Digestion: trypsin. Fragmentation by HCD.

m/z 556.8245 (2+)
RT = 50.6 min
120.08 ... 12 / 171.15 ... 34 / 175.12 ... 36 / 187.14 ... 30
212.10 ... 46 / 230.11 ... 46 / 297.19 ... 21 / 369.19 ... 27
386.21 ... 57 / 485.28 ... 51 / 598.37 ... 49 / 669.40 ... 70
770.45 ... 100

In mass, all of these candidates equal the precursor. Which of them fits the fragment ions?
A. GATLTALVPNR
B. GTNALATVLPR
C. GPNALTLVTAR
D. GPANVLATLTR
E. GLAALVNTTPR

Pick A, GATLTALVPNR. Matched b and y fragment ions: 7 for A, 1 for B, 1 for C, 1 for D and 1 for E.

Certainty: 99%
Ion assignments:
  175.12 y1
  386.21 y3
  485.28 y4
  598.37 y5
  669.40 y6
  770.45 y7
  230.11 b3
  369.19 y3-NH3
  212.10 b3-H2O